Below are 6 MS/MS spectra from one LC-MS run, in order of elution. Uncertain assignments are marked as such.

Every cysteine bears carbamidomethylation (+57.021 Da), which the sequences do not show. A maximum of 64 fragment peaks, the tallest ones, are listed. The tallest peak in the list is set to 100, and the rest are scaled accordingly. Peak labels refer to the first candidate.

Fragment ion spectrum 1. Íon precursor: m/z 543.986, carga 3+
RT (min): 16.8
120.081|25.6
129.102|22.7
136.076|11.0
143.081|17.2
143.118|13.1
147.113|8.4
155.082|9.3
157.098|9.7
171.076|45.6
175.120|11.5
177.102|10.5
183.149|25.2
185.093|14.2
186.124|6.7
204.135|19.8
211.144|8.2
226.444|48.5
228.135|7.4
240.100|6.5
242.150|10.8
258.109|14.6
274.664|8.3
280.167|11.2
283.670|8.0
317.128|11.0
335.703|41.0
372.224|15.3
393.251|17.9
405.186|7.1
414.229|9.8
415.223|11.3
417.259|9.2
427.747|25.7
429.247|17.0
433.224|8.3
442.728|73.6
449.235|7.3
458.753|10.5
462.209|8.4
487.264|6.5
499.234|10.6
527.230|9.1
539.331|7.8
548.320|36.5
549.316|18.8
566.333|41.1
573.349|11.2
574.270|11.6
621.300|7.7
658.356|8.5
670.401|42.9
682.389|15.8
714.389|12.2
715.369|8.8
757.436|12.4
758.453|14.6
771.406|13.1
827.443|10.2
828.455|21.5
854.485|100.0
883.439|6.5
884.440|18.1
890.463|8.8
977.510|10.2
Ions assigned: 175.120 -> y1 +R | 417.259 -> y4 +GGK | 573.349 -> y6 +GV | 670.401 -> y7 +P | 335.703 -> y7++ | 757.436 -> y8 +S | 854.485 -> y9 +P | 427.747 -> y9++ | 566.333 -> b5 | 548.320 -> b5-H2O | 758.453 -> b7-H2O
Candidate: QPVLQPLPSPGVGGKR
P(correct): 90%
Explained intensity: 31%

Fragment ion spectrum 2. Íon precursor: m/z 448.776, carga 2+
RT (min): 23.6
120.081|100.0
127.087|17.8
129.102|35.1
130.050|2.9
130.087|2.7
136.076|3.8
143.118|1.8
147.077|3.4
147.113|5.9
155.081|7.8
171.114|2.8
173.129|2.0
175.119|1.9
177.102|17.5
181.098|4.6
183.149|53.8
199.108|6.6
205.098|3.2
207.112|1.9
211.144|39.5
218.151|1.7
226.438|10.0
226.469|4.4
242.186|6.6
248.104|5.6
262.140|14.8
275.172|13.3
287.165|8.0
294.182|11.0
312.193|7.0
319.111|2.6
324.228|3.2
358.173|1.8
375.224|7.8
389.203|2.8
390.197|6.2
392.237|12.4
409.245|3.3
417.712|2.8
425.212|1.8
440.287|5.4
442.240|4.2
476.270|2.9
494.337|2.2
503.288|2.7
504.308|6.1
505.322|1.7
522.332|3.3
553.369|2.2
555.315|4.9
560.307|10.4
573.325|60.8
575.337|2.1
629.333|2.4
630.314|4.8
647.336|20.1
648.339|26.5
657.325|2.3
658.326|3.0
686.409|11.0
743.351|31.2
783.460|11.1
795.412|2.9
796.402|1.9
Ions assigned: 147.113 -> y1 +K | 476.270 -> y4 +ESL | 573.325 -> y5 +P | 287.165 -> y5++ | 686.409 -> y6 +L | 783.460 -> y7 +P | 392.237 -> y7++ | 211.144 -> b2 +LP | 324.228 -> b3 +L | 129.102 -> y1-H2O | 130.087 -> y1-NH3 | 242.186 -> y2-H2O | 555.315 -> y5-H2O | 183.149 -> a2
Candidate: LPLPESLK
P(correct): 75%

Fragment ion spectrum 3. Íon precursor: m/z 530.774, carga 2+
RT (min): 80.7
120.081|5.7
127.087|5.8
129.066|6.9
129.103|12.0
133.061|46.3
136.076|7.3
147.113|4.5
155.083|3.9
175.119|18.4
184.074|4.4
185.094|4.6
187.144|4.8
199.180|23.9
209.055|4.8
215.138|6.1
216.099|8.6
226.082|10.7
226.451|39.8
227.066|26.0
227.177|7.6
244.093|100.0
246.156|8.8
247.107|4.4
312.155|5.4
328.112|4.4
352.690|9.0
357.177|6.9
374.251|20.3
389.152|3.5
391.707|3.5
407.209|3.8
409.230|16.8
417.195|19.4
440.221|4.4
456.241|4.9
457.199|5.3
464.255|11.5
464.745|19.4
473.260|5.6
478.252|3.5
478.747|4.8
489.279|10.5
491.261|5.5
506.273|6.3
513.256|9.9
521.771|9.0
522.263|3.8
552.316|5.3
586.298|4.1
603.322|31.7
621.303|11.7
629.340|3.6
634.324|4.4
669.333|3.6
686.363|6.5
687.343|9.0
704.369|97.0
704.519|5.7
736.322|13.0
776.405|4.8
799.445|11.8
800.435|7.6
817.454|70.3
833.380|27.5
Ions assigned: 175.119 -> y1 +R | 246.156 -> y2 +A | 374.251 -> y3 +K | 489.279 -> y4 +D | 603.322 -> y5 +N | 704.369 -> y6 +T | 352.690 -> y6++ | 817.454 -> y7 +L | 409.230 -> y7++ | 473.260 -> y8++ +Q | 244.093 -> b2 +DQ | 357.177 -> b3 +L | 586.298 -> y5-NH3 | 686.363 -> y6-H2O | 687.343 -> y6-NH3 | 799.445 -> y7-H2O | 464.255 -> y8-H2O++ | 464.745 -> y8-NH3++ | 226.082 -> b2-H2O | 227.066 -> b2-NH3 | 216.099 -> a2 | 521.771 -> precursor-H2O++ | 522.263 -> precursor-NH3++ | 187.144 -> int LT-CO | 215.138 -> int LT
Candidate: DQLTNDKAR
P(correct): 99%
Explained intensity: 60%

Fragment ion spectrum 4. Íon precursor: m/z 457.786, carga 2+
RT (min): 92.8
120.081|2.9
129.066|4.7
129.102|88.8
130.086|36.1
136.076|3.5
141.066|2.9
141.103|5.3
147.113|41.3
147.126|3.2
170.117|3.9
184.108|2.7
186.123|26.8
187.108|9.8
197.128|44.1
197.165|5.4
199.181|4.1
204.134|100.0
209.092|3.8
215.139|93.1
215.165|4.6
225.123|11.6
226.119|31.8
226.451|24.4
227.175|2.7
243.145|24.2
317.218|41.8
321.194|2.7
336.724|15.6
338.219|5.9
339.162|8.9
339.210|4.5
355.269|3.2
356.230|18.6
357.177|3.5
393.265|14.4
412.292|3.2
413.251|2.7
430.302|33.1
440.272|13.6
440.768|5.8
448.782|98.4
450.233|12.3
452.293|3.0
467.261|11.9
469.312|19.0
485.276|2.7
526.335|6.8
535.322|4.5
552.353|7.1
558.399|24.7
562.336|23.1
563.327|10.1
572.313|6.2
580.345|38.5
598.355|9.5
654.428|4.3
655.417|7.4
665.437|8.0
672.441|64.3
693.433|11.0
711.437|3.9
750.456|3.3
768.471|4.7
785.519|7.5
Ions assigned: 147.113 -> y1 +K | 204.134 -> y2 +G | 317.218 -> y3 +L | 430.302 -> y4 +L | 558.399 -> y5 +K | 672.441 -> y6 +N | 336.724 -> y6++ | 785.519 -> y7 +L | 393.265 -> y7++ | 357.177 -> b3 +ELN | 485.276 -> b4 +K | 598.355 -> b5 +L | 711.437 -> b6 +L | 129.102 -> y1-H2O | 130.086 -> y1-NH3 | 186.123 -> y2-H2O | 187.108 -> y2-NH3 | 412.292 -> y4-H2O | 655.417 -> y6-NH3 | 225.123 -> b2-H2O | 339.162 -> b3-H2O | 467.261 -> b4-H2O | 580.345 -> b5-H2O | 693.433 -> b6-H2O | 750.456 -> b7-H2O | 215.139 -> a2 | 448.782 -> precursor-H2O++ | 199.181 -> int LL-CO | 227.175 -> int LL | 243.145 -> int NK | 355.269 -> int KLL | 356.230 -> int LNK | 469.312 -> int LNKL
Candidate: ELNKLLGK
P(correct): 99%
Explained intensity: 77%

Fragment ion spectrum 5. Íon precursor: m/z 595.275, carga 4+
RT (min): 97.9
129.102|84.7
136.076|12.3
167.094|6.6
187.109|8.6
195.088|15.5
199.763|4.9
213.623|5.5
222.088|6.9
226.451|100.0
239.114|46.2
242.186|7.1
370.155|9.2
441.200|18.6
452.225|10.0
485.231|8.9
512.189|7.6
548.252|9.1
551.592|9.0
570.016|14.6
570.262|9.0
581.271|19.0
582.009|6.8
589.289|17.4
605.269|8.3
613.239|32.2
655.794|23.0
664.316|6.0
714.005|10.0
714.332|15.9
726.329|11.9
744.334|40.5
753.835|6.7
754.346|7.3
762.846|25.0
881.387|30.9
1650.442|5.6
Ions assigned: 452.225 -> y3 +NYR | 581.271 -> y4 +E | 744.334 -> y5 +Y | 881.387 -> y6 +H | 441.200 -> y6++ | 548.252 -> y8++ +N[+0.9840]V | 605.269 -> y9++ +N | 655.794 -> y10++ +T | 762.846 -> y12++ +DV | 551.592 -> y13+++ +K | 589.289 -> y14+++ +L | 714.005 -> y17+++ +MQD | 570.016 -> y18++++ +H | 239.114 -> b2 +TH | 370.155 -> b3 +M | 613.239 -> b5 +QD | 726.329 -> b6 +L | 485.231 -> b8++ +KD | 753.835 -> y12-H2O++ | 242.186 -> int LK | 136.076 -> imm Y | 570.262 -> y18++++ M+1
Candidate: THMQDLKDVTNN[+0.9840]VHYENYR
P(correct): 75%
Alternative assignments: THMQDLKDVTN[+0.9840]NVHYENYR (20%)
Localization is not certain.

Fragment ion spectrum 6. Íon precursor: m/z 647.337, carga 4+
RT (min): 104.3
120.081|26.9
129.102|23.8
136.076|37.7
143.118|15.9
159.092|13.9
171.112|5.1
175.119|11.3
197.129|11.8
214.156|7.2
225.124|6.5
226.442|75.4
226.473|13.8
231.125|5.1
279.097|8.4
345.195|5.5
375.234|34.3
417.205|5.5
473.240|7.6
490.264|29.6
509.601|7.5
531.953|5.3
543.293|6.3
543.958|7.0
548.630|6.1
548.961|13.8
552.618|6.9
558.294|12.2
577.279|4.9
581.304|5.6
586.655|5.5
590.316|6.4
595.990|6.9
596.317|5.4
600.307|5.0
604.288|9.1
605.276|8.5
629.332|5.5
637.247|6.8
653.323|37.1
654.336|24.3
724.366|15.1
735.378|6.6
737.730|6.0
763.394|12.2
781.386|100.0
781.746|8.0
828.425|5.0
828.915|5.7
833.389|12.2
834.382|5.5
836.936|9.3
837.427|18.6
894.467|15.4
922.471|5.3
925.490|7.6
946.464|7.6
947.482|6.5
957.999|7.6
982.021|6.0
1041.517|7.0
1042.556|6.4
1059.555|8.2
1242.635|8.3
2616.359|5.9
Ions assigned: 175.119 -> y1 +R | 375.234 -> y3 +SI | 490.264 -> y4 +D | 653.323 -> y5 +Y | 724.366 -> y6 +A | 781.386 -> y7 +G | 894.467 -> y8 +L | 925.490 -> y16++ | 982.021 -> y17++ +L | 735.378 -> b6 | 473.240 -> y4-NH3 | 225.124 -> b2-NH3 | 604.288 -> b5-H2O | 605.276 -> b5-NH3 | 833.389 -> b7-NH3 | 946.464 -> b8-NH3 | 1059.555 -> b9-NH3 | 763.394 -> b13-H2O++ | 836.936 -> b14-H2O++ | 837.427 -> b14-NH3++ | 922.471 -> b16-NH3++ | 957.999 -> b17-NH3++ | 214.156 -> a2 | 143.118 -> int LG-CO | 171.112 -> int LG | 279.097 -> int YD | 120.081 -> imm F | 136.076 -> imm Y
Candidate: QLDQHLDLLKHSN[+0.9840]FLGAYDSIR isolated at M+2
P(correct): 90%
Explained intensity: 57%

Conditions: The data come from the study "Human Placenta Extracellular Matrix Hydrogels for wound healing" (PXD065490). The sample was prepared from Homo sapiens. The sample: material: decellularized placental extracellular matrix. Proteolytic enzyme: trypsin. Tandem mass spectra were obtained on Orbitrap Exploris 480.